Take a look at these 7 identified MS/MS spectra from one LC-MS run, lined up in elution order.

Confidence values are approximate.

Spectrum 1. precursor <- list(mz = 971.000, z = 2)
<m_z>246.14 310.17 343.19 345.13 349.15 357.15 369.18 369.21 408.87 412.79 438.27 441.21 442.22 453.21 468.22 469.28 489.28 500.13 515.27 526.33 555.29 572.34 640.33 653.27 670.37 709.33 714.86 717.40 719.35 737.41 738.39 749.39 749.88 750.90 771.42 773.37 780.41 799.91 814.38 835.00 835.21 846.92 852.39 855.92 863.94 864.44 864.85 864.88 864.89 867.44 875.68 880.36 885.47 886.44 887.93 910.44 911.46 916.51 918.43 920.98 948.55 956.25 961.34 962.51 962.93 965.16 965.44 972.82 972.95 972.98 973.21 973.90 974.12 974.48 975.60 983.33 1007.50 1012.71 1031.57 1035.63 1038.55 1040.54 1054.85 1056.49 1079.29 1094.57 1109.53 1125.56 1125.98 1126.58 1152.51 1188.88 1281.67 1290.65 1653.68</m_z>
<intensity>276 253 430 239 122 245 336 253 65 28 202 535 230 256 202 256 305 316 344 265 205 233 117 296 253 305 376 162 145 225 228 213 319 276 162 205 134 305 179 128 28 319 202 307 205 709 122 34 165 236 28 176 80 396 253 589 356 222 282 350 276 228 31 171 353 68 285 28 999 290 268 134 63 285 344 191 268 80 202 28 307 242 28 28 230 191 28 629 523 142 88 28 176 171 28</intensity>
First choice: TLQTATSLSKPQMIMYK
Confidence: 95%
Cleavages seen: 9 of 16
Labelled peaks: {"1125.56": "y9", "910.44": "y7", "441.21": "y3", "343.19": "b3", "886.44": "b9-NH3", "515.27": "b5", "1038.55": "y8", "799.91": "y14++", "750.90": "b14++", "310.17": "y2", "749.39": "y13++", "863.94": "y15++", "1031.57": "b10", "962.51": "prec-NH3++", "885.47": "b9-H2O"}

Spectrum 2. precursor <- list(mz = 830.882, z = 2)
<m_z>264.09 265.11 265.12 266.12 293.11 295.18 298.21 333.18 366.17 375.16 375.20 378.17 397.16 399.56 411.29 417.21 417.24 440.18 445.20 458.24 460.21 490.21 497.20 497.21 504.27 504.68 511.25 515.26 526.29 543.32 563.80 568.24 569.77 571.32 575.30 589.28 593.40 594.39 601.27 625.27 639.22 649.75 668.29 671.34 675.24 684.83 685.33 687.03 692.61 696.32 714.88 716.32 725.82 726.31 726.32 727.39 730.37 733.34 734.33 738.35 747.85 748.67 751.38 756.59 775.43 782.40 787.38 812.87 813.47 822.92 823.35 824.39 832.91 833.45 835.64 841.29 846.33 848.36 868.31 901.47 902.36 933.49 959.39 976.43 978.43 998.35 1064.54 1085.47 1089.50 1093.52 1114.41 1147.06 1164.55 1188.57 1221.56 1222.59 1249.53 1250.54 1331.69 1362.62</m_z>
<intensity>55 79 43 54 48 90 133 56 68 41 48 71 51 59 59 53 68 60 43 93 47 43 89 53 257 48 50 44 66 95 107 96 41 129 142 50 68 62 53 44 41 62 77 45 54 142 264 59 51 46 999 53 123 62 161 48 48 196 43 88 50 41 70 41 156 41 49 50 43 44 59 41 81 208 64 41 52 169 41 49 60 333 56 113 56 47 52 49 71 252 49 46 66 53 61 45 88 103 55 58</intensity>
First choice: YEFGAC(+57.02)TGSLASLER
Confidence: 99%
Cleavages seen: 9 of 14
Labelled peaks: {"933.49": "y9", "504.27": "y4", "1093.52": "y10", "775.43": "y7", "575.30": "y5", "684.83": "y13++", "568.24": "b5", "458.24": "y9-H2O++", "497.20": "b4", "417.24": "y3", "1164.55": "y11", "1221.56": "y12", "440.18": "b3", "293.11": "b2", "265.12": "a2", "868.31": "b8-H2O"}

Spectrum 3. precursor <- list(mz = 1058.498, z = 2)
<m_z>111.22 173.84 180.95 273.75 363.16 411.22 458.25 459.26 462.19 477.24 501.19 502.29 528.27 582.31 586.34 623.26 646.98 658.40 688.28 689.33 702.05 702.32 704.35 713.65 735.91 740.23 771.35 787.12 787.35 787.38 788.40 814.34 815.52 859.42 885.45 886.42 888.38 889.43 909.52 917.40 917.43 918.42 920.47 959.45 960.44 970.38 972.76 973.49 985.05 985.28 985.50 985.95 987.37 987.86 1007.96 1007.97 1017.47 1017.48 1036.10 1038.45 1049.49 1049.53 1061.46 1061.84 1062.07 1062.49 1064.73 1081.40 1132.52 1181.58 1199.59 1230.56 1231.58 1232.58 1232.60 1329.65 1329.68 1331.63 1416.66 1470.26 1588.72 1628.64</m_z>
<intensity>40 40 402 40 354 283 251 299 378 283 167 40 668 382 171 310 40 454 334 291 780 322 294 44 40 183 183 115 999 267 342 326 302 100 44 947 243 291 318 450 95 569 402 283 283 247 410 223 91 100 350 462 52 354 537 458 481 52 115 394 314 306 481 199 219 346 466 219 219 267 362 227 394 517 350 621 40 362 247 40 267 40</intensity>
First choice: TPEVTC(+57.02)VVVDVSQEDPDVK
Confidence: 90%
Cleavages seen: 9 of 18
Labelled peaks: {"787.35": "b7", "886.42": "b8", "528.27": "b5", "1329.65": "y12", "1007.97": "y18++", "1199.59": "b11", "985.50": "b9", "688.28": "b6", "702.32": "y6", "1049.49": "prec-H2O++", "959.45": "y17++", "1181.58": "b11-H2O", "1588.72": "y14", "1230.56": "y11", "917.43": "y8"}

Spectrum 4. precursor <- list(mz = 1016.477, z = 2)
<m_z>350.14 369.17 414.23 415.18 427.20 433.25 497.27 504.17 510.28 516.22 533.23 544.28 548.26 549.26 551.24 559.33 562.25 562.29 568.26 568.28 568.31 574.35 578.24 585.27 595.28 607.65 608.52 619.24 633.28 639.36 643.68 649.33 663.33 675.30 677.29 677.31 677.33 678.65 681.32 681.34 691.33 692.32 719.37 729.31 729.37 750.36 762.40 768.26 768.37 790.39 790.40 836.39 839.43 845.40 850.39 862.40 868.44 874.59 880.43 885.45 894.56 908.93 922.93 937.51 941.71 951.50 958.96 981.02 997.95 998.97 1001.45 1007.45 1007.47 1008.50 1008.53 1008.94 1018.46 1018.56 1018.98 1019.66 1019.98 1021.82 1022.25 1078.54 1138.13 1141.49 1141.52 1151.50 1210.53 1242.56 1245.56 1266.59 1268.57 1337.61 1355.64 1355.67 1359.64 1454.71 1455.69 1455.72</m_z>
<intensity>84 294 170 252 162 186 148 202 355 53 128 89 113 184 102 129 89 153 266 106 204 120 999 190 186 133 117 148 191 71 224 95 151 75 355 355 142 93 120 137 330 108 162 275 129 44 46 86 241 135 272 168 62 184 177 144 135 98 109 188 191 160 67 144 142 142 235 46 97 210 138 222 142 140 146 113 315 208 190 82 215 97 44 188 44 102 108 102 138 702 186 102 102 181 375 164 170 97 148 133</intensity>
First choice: VEDAYVLTC(+57.02)NVSLEYEK
Confidence: 99%
Cleavages seen: 8 of 16
Labelled peaks: {"578.24": "b5", "1242.56": "y10", "1355.64": "y11", "677.31": "b6", "790.40": "b7", "568.26": "y4", "415.18": "b4", "768.37": "y6", "1337.61": "y11-H2O", "414.23": "internal NVSL", "836.39": "y14-NH3++", "663.33": "y5-H2O", "1007.47": "prec-H2O++", "681.34": "y5", "1455.72": "y12 13C", "1141.52": "y9", "551.24": "y4-NH3", "1454.71": "y12", "562.25": "y9-H2O++", "762.40": "a7", "750.36": "y6-H2O"}

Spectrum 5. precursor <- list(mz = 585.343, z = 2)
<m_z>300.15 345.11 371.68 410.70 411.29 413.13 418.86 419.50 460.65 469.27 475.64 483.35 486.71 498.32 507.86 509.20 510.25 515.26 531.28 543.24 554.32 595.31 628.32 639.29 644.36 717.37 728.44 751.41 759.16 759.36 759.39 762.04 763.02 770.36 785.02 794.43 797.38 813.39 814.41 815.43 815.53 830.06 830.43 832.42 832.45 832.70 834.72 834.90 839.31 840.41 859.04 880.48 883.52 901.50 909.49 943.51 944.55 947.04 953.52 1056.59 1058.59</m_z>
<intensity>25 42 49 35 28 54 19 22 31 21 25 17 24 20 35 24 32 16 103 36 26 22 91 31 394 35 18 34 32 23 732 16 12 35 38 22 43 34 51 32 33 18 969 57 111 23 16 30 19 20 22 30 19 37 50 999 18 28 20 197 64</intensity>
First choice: ILIADLNELR
Confidence: 99%
Cleavages seen: 6 of 9
Labelled peaks: {"943.51": "y8", "830.43": "y7", "759.39": "y6", "644.36": "y5", "1056.59": "y9", "531.28": "y4", "371.68": "y6-NH3++", "411.29": "b4", "300.15": "internal IAD"}

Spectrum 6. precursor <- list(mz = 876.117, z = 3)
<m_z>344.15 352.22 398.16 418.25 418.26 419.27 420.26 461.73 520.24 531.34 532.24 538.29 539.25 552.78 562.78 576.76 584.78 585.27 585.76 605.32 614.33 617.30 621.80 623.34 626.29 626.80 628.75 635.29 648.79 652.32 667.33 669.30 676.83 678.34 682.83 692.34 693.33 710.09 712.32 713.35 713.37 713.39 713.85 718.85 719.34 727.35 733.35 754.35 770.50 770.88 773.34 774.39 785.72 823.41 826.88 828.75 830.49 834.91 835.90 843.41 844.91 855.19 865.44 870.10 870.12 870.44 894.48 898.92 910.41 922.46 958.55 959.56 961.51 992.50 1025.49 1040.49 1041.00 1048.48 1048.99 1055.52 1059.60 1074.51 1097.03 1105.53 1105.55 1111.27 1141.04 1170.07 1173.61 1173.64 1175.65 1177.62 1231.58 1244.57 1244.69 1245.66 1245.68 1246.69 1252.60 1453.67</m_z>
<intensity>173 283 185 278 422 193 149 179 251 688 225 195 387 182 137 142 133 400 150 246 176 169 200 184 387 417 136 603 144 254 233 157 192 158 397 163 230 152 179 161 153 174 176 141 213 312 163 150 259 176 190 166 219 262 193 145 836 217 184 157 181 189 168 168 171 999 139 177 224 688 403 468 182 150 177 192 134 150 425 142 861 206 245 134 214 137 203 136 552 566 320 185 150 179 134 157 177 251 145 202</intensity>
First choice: THQATLGNVMDTLANTQGELLSIAK
Confidence: 90%
Cleavages seen: 12 of 24
Labelled peaks: {"870.44": "prec-NH3+++", "1059.60": "y10", "830.49": "y8", "531.34": "y5", "922.46": "b9", "635.29": "b12++", "1173.64": "y11", "959.56": "y9 13C", "418.26": "y4", "626.80": "b12-NH3++", "958.55": "y9", "682.83": "b13-H2O++", "539.25": "b5", "626.29": "b12-H2O++", "727.35": "b14++", "823.41": "b8", "834.91": "b16++", "461.73": "b9++", "898.92": "b17++", "614.33": "y12-NH3++", "344.15": "internal NTQ", "870.12": "prec-H2O+++", "692.34": "b7-NH3", "1048.48": "b20++", "718.85": "b14-NH3++", "1244.69": "y12", "584.78": "b11++"}

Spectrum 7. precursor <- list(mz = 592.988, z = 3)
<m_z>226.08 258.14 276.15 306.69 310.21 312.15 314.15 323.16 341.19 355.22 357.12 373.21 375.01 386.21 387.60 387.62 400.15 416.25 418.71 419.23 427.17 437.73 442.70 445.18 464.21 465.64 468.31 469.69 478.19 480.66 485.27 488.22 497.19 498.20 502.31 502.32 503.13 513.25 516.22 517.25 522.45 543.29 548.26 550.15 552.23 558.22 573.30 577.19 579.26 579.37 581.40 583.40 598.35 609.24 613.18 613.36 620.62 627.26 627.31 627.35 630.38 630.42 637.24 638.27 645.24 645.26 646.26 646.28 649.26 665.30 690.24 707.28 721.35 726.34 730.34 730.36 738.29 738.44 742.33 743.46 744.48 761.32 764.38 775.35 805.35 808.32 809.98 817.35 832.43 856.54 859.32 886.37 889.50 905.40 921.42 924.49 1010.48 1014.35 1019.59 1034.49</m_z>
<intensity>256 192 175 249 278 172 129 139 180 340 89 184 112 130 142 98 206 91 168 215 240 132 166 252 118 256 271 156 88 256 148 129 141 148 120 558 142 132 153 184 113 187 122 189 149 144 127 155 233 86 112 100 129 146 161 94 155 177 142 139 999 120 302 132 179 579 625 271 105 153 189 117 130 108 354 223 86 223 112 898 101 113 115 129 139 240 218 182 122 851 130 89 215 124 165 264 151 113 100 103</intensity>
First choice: MNQAAELYLIQIIEK
Confidence: 99%
Cleavages seen: 9 of 14
Labelled peaks: {"630.38": "y5", "743.46": "y6", "856.54": "y7", "645.26": "b6", "502.32": "y4", "468.31": "internal LIQI", "445.18": "b4", "306.69": "y5-H2O++", "427.17": "b4-H2O", "258.14": "y2-H2O", "627.26": "b6-H2O", "276.15": "y2", "921.42": "b8", "516.22": "b5", "498.20": "b5-H2O", "488.22": "a5", "1034.49": "b9", "1019.59": "y8", "357.12": "b3-NH3"}

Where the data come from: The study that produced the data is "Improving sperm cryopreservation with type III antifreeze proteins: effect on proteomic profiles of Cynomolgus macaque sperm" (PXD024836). Recorded for this sample: organism: Macaca fascicularis; material: sperm. The peptides come from proteins digested with trypsin. The instrument in this experiment was timsTOF Pro.